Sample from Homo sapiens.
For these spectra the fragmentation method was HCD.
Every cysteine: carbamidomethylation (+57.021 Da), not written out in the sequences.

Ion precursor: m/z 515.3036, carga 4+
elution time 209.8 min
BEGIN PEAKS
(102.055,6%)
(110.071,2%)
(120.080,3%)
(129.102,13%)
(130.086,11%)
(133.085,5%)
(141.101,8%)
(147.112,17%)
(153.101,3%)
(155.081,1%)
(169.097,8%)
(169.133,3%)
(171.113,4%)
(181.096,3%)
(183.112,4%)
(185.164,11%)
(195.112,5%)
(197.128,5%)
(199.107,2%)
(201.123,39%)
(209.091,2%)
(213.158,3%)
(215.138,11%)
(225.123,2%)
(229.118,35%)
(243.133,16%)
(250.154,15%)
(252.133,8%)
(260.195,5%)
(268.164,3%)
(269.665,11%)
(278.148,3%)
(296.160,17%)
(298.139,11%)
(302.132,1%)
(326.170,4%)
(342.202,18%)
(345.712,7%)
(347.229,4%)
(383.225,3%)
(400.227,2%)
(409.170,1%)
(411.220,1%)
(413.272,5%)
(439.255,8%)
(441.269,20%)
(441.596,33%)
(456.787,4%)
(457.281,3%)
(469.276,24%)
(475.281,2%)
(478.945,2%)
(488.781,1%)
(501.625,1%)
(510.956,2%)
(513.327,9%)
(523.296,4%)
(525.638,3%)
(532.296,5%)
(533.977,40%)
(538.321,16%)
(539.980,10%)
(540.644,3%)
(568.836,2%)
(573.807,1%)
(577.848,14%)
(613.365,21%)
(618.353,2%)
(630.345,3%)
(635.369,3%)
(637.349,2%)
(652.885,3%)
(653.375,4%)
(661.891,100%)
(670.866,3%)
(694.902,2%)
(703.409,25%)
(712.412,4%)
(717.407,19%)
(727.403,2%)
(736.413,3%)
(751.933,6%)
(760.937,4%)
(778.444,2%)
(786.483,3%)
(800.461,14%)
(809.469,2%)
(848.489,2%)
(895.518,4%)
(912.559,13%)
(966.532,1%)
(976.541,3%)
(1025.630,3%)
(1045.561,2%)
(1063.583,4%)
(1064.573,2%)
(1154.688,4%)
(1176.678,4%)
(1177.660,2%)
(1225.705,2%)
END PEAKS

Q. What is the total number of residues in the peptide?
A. 19 residues.

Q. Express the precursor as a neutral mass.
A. Result 2057.185 Da; calc: (m/z − 1.00728) × 4.

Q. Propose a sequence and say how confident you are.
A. VELVPPTPAEIPRAIQSLK 99%

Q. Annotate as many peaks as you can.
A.
102.055 → imm E
129.102 → y1-H2O
130.086 → y1-NH3
141.101 → int PA-CO
147.112 → y1
169.097 → int PA
169.133 → int VP-CO
171.113 → int PT-CO
181.096 → int PT-H2O
185.164 → int LV-CO
195.112 → int PP
197.128 → int VP
199.107 → int PT
201.123 → a2
213.158 → int LV
215.138 → int EL-CO
225.123 → int EL-H2O
229.118 → b2
243.133 → int EL
260.195 → y2
278.148 → int PPT-H2O
296.160 → int PPT
298.139 → int PAE
342.202 → b3
347.229 → y3
411.220 → int PAEI
413.272 → a4
439.255 → int ELVP
441.269 → b4
441.596 → y12^3
456.787 → y8^2
457.281 → y4-H2O
475.281 → y4
513.327 → y9^2
538.321 → b5
539.980 → y15^3
568.836 → y10-H2O^2
577.848 → y10^2
613.365 → y11^2
635.369 → b6
652.885 → y12-H2O^2
653.375 → y12-NH3^2
661.891 → y12^2
703.409 → y13-H2O^2
712.412 → y13^2
727.403 → b14-NH3^2
736.413 → b7
751.933 → y14-H2O^2
760.937 → y14^2
800.461 → y15-H2O^2
809.469 → y15^2
912.559 → y8
1025.630 → y9
1154.688 → y10
1225.705 → y11

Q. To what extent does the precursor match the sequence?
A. The computed m/z is 515.3044; the error is therefore -1.5 ppm.

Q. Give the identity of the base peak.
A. m/z 661.891 is labelled y12^2, which refers to the last 12 residues (PAEIPRAIQSLK), charge 2+.

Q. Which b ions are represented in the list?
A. b2, b3, b4, b5, b6 and b7.

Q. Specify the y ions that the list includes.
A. y1, y2, y3, y4, y8, y9, y10, y11, y12, y13, y14 and y15.